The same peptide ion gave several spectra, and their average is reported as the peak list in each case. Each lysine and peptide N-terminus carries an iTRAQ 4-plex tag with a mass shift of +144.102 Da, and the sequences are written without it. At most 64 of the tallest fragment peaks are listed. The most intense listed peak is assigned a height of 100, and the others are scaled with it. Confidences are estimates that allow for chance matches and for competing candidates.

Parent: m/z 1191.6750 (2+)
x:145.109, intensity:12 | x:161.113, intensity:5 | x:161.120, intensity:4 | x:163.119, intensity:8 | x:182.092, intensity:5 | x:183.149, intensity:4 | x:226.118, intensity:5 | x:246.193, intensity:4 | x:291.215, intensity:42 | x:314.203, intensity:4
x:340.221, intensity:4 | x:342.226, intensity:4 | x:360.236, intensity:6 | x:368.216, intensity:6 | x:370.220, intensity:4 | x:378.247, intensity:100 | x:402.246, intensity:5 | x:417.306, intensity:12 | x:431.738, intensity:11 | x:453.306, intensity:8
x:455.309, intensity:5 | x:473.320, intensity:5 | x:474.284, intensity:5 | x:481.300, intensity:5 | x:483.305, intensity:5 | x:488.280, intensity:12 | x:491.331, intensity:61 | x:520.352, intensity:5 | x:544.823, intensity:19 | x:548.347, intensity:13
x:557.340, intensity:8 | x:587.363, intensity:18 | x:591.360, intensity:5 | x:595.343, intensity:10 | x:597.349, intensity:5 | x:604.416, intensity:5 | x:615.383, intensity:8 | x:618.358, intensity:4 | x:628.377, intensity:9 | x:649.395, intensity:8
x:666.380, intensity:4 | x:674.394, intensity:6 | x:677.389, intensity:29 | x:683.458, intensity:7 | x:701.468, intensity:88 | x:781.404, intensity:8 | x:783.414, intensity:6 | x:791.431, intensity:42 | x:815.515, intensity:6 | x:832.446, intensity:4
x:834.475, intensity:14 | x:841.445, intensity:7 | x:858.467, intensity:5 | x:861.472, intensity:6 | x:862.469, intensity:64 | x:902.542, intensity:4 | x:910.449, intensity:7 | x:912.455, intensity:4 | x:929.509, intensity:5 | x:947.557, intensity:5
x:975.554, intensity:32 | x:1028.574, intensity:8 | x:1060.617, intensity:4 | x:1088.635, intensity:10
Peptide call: KMENAILFSGTSNPLLSK, very high
PTMs: only the fixed ones
Elemental formula: C98[13C]9H180N25[15N]3O30S
Calculated monoisotopic mass: 2381.3354 Da
Explained intensity: 70%
Backbone bonds with an ion: 15 of 17
Assigned peaks:
- 291.215: y1+
- 378.247: y2+
- 491.331: y3+
- 604.416: y4+
- 701.468: y5+
- 815.515: y6+
- 902.542: y7+
- 1060.617: y9+
- 417.306: b1+
- 548.347: b2+
- 677.389: b3+
- 791.431: b4+
- 862.469: b5+
- 975.554: b6+
- 1088.635: b7+
- 841.445: b13++
- 360.236: y2-H2O+
- 473.320: y3-H2O+
- 683.458: y5-H2O+
- 832.446: b13-H2O++
- 520.352: a2+
- 649.395: a3+
- 834.475: a5+
- 947.557: a6+
- 314.203: int(LLS)
- 145.109: whole tag

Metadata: The biological source of the sample is Plasmodium falciparum. Ion dissociation was performed by HCD.